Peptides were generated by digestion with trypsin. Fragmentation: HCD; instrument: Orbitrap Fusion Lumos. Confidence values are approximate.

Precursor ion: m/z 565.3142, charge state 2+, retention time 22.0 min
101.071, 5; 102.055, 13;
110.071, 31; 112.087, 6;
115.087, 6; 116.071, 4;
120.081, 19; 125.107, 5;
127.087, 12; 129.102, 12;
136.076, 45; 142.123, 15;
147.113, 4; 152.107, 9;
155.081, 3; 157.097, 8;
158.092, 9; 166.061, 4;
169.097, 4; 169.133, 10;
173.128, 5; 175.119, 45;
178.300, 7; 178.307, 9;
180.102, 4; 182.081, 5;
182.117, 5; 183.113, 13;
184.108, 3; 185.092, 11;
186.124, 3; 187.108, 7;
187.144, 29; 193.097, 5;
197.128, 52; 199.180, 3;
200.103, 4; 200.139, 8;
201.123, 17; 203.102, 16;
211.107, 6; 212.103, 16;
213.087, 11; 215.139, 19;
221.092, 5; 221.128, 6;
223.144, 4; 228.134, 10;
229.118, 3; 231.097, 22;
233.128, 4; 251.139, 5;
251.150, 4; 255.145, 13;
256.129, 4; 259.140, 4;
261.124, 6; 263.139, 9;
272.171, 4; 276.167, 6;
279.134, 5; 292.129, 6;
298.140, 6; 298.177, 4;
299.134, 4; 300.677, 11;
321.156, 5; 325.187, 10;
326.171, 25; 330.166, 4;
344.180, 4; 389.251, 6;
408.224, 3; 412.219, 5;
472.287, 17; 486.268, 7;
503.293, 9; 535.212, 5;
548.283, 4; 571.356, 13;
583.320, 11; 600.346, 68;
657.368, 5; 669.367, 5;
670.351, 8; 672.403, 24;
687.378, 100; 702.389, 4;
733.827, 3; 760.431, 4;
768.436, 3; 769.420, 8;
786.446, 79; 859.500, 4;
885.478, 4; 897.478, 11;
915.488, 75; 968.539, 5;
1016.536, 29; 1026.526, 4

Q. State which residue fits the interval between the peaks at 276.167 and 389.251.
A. With a residue mass of 113.084, leucine or isoleucine (L/I) matches the gap of 113.084.

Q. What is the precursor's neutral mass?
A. Mass (neutral) 1128.614 Da, computed as (m/z − 1.00728) × 2.

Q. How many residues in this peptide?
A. The peptide has 10 residues.

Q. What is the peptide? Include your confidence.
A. LTEVSPNLTR, probability 99%

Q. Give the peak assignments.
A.
| m/z | ion |
|---|---|
| 175.119 | y(1) |
| 276.167 | y(2) |
| 389.251 | y(3) |
| 503.293 | y(4) |
| 600.346 | y(5) |
| 300.677 | y(5)^2 |
| 687.378 | y(6) |
| 786.446 | y(7) |
| 915.488 | y(8) |
| 1016.536 | y(9) |
| 215.139 | b(2) |
| 344.180 | b(3) |
| 158.092 | y(1)-NH3 |
| 259.140 | y(2)-NH3 |
| 486.268 | y(4)-NH3 |
| 583.320 | y(5)-NH3 |
| 669.367 | y(6)-H2O |
| 670.351 | y(6)-NH3 |
| 768.436 | y(7)-H2O |
| 769.420 | y(7)-NH3 |
| 897.478 | y(8)-H2O |
| 197.128 | b(2)-H2O |
| 326.171 | b(3)-H2O |
| 187.144 | a(2) |
| 157.097 | internal-SP-CO |
| 169.097 | internal-VS-H2O |
| 184.108 | internal-PN-CO |
| 185.092 | internal-SP |
| 187.108 | internal-VS |
| 200.139 | internal-NL-CO |
| 201.123 | internal-EV-CO |
| 203.102 | internal-TE-CO |
| 211.107 | internal-EV-H2O |
| 212.103 | internal-PN |
| 213.087 | internal-TE-H2O |
| 228.134 | internal-NL |
| 229.118 | internal-EV |
| 231.097 | internal-TE |
| 299.134 | internal-SPN |
| 325.187 | internal-PNL |
| 330.166 | internal-TEV |
| 412.219 | internal-SPNL |
| 102.055 | imm E |
| 112.087 | imm R-NH3 |

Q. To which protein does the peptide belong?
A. NADH-ubiquinone oxidoreductase 75 kDa subunit, mitochondrial (O3P69_002825, A0AAW0UQ39), residues 638 to 647.